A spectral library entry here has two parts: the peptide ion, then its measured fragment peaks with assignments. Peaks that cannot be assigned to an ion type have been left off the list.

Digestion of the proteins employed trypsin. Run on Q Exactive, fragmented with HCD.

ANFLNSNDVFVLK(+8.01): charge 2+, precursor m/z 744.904
120.081(61) immonium F;
137.117(11) y1-H2O;
155.128(16) y1;
158.093(6) a2;
169.061(18) b2-NH3;
186.088(100) b2;
202.083(5) int. NS;
213.161(2) int. VL;
219.149(2) int. VF-CO;
228.135(5) int. LN;
233.165(18) int. FL-CO;
234.124(9) int. NF-CO;
247.144(3) int. VF;
261.160(7) int. FL;
262.119(2) int. NF;
268.211(19) y2;
305.161(3) a3;
316.128(3) b3-NH3;
317.108(3) int. SND;
333.156(45) b3;
367.280(9) y3;
375.202(6) int. NFL;
431.153(7) int. NSND;
461.242(2) int. DVFV;
514.349(18) y4;
613.416(10) y5;
728.437(2) y6;
842.485(7) y7;
929.518(11) y8;
1026.534(7) y9-NH3;
1043.561(32) y9;
1139.614(3) y10-NH3;
1156.643(14) y10
Estimated confidence: almost certain, 99%

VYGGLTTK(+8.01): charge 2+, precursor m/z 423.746
136.076(100) immonium Y;
137.117(25) y1-H2O;
155.128(14) y1;
187.145(4) int. LT-CO;
197.129(4) int. LT-H2O;
215.139(3) int. LT;
228.135(4) int. GGL;
235.144(41) a2;
238.166(3) y2-H2O;
256.176(15) y2;
263.140(6) b2;
278.114(4) int. YGG;
329.183(5) int. GGLT;
357.223(13) y3;
527.334(4) y5;
584.351(50) y6;
729.406(2) y7-H2O;
747.415(27) y7
Estimated confidence: almost certain, 99%

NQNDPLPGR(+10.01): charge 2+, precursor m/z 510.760
101.072(15) immonium Q;
185.127(24) y1;
225.099(5) b2-H2O;
226.083(29) b2-NH3;
242.151(5) y2;
243.110(20) b2;
339.203(52) y3;
549.340(100) y5;
664.362(5) y6;
761.370(4) b7-H2O;
778.405(16) y7
Estimated confidence: almost certain, 99%

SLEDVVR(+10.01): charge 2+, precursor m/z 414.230
102.056(8) immonium E;
173.129(100) a2;
185.128(25) y1;
201.124(14) b2;
284.197(5) y2;
312.155(3) b3-H2O;
344.144(4) int. EDV;
383.265(15) y3;
498.292(16) y4;
609.323(6) y5-H2O;
627.335(42) y5
Estimated confidence: almost certain, 99%

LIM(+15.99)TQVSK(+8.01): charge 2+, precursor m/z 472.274
101.072(17) immonium Q;
137.117(54) y1-H2O;
155.128(14) y1;
199.181(100) a2;
224.149(4) y2-H2O;
227.176(16) b2;
242.159(25) y2;
341.226(16) y3;
377.146(8) int. M(+15.99)TQ;
570.332(20) y5;
653.371(28) y6-CH4SO;
717.370(42) y6
Estimated confidence: almost certain, 99%